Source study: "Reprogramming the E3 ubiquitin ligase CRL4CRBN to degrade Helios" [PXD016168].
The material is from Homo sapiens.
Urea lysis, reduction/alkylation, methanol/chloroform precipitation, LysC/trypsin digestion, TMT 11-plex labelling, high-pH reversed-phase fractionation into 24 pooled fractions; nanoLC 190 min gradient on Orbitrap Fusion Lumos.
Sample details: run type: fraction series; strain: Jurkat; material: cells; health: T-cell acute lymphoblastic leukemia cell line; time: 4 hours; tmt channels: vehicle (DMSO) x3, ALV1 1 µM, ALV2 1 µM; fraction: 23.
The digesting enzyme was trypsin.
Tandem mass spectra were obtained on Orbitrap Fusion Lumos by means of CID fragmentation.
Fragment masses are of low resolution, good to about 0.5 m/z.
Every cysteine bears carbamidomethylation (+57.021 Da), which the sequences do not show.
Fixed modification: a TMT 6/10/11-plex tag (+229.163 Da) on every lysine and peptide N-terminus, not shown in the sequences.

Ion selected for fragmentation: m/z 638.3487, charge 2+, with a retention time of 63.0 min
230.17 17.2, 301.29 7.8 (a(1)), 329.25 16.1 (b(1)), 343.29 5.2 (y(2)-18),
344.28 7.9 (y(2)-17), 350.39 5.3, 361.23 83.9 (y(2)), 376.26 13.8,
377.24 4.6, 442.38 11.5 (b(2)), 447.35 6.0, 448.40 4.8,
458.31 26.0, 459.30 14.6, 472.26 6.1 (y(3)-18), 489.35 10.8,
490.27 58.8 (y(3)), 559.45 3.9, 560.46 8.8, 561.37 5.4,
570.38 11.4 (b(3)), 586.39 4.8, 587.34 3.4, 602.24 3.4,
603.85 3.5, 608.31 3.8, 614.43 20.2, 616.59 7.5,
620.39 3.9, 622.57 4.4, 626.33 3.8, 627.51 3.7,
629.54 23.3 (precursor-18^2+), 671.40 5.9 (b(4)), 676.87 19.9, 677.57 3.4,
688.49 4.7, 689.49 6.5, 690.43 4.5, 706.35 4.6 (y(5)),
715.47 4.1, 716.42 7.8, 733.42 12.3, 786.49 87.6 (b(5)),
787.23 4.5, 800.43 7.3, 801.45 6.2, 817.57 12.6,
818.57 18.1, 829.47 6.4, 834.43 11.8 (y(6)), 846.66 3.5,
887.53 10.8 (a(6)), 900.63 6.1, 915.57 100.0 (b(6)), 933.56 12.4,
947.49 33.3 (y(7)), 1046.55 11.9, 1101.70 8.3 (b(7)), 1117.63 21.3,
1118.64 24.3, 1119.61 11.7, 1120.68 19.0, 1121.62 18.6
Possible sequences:
* VIQTDEWR, probability 0.99
Modified residues: only the fixed ones
Intensity explained: 53%
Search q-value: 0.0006
Organism: Homo sapiens
Neutral mass: 1274.683 Da
Stretches of unproven order: none